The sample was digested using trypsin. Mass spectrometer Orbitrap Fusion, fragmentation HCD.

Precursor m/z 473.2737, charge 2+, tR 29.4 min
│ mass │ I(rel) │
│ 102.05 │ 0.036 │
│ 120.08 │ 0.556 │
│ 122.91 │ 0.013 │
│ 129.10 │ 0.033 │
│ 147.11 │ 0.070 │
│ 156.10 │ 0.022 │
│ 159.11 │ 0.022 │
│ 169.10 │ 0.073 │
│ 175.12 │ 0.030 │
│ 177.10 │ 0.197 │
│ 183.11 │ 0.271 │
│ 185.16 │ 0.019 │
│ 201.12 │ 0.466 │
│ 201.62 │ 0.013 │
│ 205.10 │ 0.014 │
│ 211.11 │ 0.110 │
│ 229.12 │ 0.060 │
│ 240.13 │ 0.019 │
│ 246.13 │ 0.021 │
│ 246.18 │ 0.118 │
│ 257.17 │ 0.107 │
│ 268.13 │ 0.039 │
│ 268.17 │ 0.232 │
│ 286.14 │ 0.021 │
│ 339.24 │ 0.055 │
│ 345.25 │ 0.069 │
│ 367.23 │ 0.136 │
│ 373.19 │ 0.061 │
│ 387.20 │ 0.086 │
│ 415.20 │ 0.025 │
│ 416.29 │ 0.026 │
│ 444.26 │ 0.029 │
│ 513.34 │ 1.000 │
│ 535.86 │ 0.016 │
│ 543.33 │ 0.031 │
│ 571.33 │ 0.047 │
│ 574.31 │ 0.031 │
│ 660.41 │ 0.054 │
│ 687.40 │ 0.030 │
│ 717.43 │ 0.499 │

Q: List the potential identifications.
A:
1) EVGFPAVVK, 0.99

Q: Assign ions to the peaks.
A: y5 (513.34); Imm-F (120.08); y7 (717.43); a2 (201.12); PAV internal (268.17); GF-CO internal (177.10); PAVV internal (367.23); y2 (246.18); b2-H2O (211.11); y5 2+ (257.17); PA internal (169.10); y1 (147.11); y3 (345.25); GFPA internal (373.19); b2 (229.12); y6 (660.41); b3-H2O (268.13); a1 (102.05); y1-H2O (129.10); y4 (416.29); b4-H2O (415.20); b3 (286.14); GF internal (205.10)